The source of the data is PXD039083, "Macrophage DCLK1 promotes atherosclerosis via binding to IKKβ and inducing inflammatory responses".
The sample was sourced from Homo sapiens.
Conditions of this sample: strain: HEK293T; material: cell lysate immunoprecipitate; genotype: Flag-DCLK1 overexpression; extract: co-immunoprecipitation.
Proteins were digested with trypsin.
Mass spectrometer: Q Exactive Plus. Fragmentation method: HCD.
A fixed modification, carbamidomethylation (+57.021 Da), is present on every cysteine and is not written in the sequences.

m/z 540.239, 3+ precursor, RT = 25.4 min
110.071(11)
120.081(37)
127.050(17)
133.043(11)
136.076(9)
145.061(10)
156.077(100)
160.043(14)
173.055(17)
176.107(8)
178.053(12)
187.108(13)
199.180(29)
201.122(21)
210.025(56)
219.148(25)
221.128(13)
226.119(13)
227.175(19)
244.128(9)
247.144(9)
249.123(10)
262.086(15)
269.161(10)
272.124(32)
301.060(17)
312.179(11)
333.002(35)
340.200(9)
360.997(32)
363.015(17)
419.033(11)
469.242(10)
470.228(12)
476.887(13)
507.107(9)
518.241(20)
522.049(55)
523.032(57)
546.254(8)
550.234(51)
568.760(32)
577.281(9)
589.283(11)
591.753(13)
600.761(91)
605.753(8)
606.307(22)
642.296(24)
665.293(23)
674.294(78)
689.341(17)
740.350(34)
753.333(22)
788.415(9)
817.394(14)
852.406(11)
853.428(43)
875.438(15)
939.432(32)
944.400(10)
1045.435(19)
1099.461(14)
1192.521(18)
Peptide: GDVFTCSVM[Oxidation]HEALH [near certain, 99%]
Share of listed intensity explained: 57%
Cleavages seen: 12 of 13
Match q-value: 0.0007
Measured neutral mass: 1617.695 Da
Order taken from the database: G1-D2
What each peak is: imm. H = 110.071; imm. F = 120.081; imm. C(cam) = 133.043; a2 = 145.061; y1 = 156.077; b2 = 173.055; int SV = 187.108; int VF-28 = 219.148; int FT-28 = 221.128; y4-18^2+ = 226.119; a3 = 244.128; int VF = 247.144; int FT = 249.123; int TC = 262.086; y2 = 269.161; b3 = 272.124; y3 = 340.200; y4 = 469.242; y8^2+ = 470.228; y9-64^2+ = 518.241; y9^2+ = 550.234; y10-64^2+ = 568.760; y10-18^2+ = 591.753; y10^2+ = 600.761; y5 = 606.307; y11-64^2+ = 642.296; y11-18^2+ = 665.293; y11^2+ = 674.294; y6-64 = 689.341; y6 = 753.333; y7 = 852.406; y8-64 = 875.438; y8 = 939.432; y9 = 1099.461